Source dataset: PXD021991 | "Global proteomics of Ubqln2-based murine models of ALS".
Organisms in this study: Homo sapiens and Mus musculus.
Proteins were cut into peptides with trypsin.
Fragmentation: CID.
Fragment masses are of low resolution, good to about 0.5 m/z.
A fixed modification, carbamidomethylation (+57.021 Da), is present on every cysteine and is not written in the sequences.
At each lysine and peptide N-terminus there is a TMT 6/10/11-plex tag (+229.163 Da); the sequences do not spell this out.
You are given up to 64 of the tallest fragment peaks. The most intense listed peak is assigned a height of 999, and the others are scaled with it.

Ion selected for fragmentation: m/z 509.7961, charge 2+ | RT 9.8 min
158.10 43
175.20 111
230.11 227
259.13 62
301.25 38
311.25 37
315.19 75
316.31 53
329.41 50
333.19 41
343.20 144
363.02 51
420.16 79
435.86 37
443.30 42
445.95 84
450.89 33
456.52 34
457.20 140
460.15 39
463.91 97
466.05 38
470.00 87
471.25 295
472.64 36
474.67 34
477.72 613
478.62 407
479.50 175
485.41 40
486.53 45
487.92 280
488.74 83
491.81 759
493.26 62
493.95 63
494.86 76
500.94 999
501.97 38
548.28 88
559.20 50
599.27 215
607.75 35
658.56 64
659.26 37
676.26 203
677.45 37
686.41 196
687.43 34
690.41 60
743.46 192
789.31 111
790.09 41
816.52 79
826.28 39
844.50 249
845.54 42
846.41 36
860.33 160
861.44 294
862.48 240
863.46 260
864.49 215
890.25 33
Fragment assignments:
y1+: 175.20
y3+: 333.19
y4+: 420.16
y5+: 548.28
y6+: 676.26
b1+: 343.20
b2+: 471.25
b3+: 599.27
b4+: 686.41
b5+: 743.46
b6+: 844.50
y1-NH3+: 158.10
y2-NH3+: 259.13
y6-NH3+: 659.26
a2+: 443.30
a6+: 816.52
parent-H2O++: 500.94
y6+ 13C: 677.45
b4+ 13C: 687.43
b6+ 13C: 845.54
First choice: LQQSGTR
ID confidence: 99%
Not ruled out: n/a
Chemical formula: C39[13C]4H76N13[15N]O14
Precursor mass error: +0.6 ppm
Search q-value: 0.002
Organism: Mus musculus
Measured neutral mass: 1017.578 Da